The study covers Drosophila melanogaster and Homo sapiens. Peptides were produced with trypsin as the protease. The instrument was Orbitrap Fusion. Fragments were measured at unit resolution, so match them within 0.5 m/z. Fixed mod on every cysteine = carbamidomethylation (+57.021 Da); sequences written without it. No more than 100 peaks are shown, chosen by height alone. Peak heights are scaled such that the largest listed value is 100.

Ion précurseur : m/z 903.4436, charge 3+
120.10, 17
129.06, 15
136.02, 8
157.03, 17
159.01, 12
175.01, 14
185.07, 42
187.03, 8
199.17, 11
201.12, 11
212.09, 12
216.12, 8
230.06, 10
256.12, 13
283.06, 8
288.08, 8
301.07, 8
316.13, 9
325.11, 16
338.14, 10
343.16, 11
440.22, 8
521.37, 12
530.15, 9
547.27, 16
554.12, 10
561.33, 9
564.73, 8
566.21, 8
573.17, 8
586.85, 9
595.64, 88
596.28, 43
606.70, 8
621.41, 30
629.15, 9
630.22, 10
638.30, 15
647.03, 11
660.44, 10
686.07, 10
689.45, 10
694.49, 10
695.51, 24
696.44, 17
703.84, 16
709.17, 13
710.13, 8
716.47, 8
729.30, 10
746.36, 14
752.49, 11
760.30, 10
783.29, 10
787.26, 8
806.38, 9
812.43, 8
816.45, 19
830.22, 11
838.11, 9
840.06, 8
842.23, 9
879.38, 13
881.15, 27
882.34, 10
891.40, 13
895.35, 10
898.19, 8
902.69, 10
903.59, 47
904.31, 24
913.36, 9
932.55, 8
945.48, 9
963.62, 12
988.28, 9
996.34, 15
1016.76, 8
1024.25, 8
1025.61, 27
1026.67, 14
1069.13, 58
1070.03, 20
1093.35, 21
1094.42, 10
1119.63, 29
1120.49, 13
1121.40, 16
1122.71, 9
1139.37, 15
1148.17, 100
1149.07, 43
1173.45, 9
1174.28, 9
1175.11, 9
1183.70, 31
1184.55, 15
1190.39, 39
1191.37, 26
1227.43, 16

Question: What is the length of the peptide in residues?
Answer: 26 residues.

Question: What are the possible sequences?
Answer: LAASAGTSCEEQIRLPESVAGAFMGR [0.99]

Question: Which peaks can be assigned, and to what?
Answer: 175.01 (y1) | 638.30 (y6) | 709.17 (y7) | 895.35 (y9) | 1121.40 (y11) | 752.49 (y14^2) | 816.45 (y15^2) | 881.15 (y16^2) | 945.48 (y17^2) | 1025.61 (y18^2) | 1069.13 (y19^2) | 1119.63 (y20^2) | 1148.17 (y21^2) | 1183.70 (y22^2) | 1227.43 (y23^2) | 185.07 (b2) | 256.12 (b3) | 343.16 (b4) | 1016.76 (y18-H2O^2) | 325.11 (b4-H2O) | 157.03 (y1-H2O or a2) | 120.10 (Imm-F) | 710.13 (y7+i)